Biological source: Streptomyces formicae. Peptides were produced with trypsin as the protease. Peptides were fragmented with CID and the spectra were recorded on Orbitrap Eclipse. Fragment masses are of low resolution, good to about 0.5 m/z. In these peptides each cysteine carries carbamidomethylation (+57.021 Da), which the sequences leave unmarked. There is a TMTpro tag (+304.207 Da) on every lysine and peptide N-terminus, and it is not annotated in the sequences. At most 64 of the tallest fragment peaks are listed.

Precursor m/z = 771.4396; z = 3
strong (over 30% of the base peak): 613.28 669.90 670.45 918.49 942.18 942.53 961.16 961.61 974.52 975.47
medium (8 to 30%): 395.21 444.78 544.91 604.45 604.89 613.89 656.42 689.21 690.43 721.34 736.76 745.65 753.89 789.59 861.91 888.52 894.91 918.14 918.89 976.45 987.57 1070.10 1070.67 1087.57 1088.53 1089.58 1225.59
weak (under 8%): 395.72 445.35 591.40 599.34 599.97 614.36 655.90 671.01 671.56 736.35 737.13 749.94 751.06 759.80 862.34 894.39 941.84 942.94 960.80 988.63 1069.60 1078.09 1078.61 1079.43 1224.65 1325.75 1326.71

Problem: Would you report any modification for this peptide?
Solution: Modifications to report: none.

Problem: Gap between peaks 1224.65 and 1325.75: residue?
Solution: With a residue mass of 101.05, threonine (T) matches the gap of 101.10.

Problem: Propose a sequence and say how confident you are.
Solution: SAQVVVVTHLPQVAAFADR (confident)

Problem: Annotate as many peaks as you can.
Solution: 395.21 = b5++, 444.78 = b6++, 591.40 = b3, 604.45 = b9-H2O++ or y11-NH3++, 613.28 = b9++ or y11++, 669.90 = b10++, 753.89 = y14-NH3++ or y14-H2O++, 789.59 = b5, 861.91 = y16++, 888.52 = b6, 961.16 = y18++, 974.52 = y9, 975.47 = y9 isotope, 987.57 = b7, 988.63 = b7 isotope, 1070.67 = b8-H2O, 1087.57 = y10, 1088.53 = b8, 1089.58 = b8 isotope, 1224.65 = y11, 1225.59 = b9, 1325.75 = y12